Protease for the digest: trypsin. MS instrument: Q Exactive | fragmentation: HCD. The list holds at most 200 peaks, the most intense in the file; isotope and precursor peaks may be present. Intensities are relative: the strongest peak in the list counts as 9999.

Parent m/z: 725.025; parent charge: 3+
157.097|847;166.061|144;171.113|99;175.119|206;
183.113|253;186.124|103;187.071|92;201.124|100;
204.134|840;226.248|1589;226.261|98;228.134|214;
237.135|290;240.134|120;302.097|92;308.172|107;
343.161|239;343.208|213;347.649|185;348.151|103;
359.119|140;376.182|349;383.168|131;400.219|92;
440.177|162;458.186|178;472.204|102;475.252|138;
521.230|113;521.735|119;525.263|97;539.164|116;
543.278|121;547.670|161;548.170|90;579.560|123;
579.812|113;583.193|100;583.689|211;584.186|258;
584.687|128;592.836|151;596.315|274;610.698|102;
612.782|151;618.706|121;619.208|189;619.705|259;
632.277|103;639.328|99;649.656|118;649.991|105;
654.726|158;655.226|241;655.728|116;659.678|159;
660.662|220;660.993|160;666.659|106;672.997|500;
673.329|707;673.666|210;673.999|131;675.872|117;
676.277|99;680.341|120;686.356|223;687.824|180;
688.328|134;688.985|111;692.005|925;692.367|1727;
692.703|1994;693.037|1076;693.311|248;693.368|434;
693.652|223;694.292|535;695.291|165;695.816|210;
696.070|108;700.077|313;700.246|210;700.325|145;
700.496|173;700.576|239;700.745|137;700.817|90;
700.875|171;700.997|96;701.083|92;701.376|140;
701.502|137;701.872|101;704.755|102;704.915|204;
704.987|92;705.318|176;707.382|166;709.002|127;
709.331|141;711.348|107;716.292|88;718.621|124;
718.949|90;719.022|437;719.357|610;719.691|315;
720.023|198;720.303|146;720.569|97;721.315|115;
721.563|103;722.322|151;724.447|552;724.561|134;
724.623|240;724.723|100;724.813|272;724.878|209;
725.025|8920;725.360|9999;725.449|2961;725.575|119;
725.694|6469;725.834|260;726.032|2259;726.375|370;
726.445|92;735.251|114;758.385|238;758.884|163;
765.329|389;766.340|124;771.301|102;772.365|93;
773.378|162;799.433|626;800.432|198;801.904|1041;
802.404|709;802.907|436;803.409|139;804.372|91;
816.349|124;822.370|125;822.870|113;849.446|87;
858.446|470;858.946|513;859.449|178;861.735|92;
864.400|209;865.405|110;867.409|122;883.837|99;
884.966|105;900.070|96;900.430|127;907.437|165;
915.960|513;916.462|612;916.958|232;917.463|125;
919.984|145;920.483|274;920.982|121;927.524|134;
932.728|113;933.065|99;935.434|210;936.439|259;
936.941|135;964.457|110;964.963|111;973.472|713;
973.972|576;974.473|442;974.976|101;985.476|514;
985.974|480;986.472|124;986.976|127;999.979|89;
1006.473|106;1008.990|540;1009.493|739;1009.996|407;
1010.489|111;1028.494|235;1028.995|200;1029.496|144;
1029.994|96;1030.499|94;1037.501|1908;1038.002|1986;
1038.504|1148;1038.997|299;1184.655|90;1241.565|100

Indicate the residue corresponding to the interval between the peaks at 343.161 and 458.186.
gap=115.025; residue=aspartate (D); residue mass=115.027

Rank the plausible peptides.
VGADDLSDSEKEKPNLVGDGK, 99%

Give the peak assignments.
m/z 157.097: b2
m/z 183.113: LS-H2O internal
m/z 186.124: y2-H2O
m/z 187.071: AD internal
m/z 201.124: LS internal
m/z 204.134: y2
m/z 228.134: b3
m/z 302.097: ADD internal
m/z 343.161: b4
m/z 359.119: GADD internal
m/z 376.182: y4
m/z 400.219: y8^2+
m/z 440.177: b5-H2O
m/z 458.186: b5
m/z 475.252: y5
m/z 592.836: y11^2+
m/z 672.997: y19^3+
m/z 673.329: y19^3+ isotope
m/z 673.666: y19^3+ 2nd isotope
m/z 673.999: y19^3+ 3rd isotope
m/z 687.824: b13^2+
m/z 688.328: b13^2+ isotope
m/z 692.005: y20^3+
m/z 700.875: y13^2+
m/z 701.376: y13^2+ isotope
m/z 701.872: y13^2+ 2nd isotope
m/z 719.022: precursor-H2O^3+
m/z 719.357: precursor-H2O^3+ isotope
m/z 719.691: precursor-H2O^3+ 2nd isotope
m/z 720.023: precursor-H2O^3+ 3rd isotope
m/z 725.025: precursor^3+
m/z 725.360: precursor^3+ isotope
m/z 725.694: precursor^3+ 2nd isotope
m/z 726.032: precursor^3+ 3rd isotope
m/z 758.385: y14^2+
m/z 758.884: y14^2+ isotope
m/z 799.433: y8
m/z 800.432: y8 isotope
m/z 801.904: y15^2+
m/z 802.404: y15^2+ isotope
m/z 802.907: y15^2+ 2nd isotope
m/z 803.409: y15^2+ 3rd isotope
m/z 849.446: y16-H2O^2+
m/z 858.446: y16^2+
m/z 858.946: y16^2+ isotope
m/z 859.449: y16^2+ 2nd isotope
m/z 907.437: y17-NH3^2+
m/z 915.960: y17^2+
m/z 916.462: y17^2+ isotope
m/z 916.958: y17^2+ 2nd isotope
m/z 917.463: y17^2+ 3rd isotope
m/z 927.524: y9
m/z 964.457: y18-H2O^2+
m/z 964.963: y18-H2O^2+ isotope
m/z 973.472: y18^2+
m/z 973.972: y18^2+ isotope
m/z 974.473: y18^2+ 2nd isotope
m/z 974.976: y18^2+ 3rd isotope
m/z 985.476: b19^2+
m/z 985.974: b19^2+ isotope
m/z 986.472: b19^2+ 2nd isotope
m/z 986.976: b19^2+ 3rd isotope
m/z 999.979: y19-H2O^2+
m/z 1008.990: y19^2+
m/z 1009.493: y19^2+ isotope
m/z 1009.996: y19^2+ 2nd isotope
m/z 1028.494: y20-H2O^2+
m/z 1028.995: y20-H2O^2+ isotope
m/z 1029.496: y20-H2O^2+ 2nd isotope
m/z 1029.994: y20-H2O^2+ 3rd isotope
m/z 1037.501: y20^2+
m/z 1038.002: y20^2+ isotope
m/z 1038.504: y20^2+ 2nd isotope
m/z 1038.997: y20^2+ 3rd isotope
m/z 1184.655: y11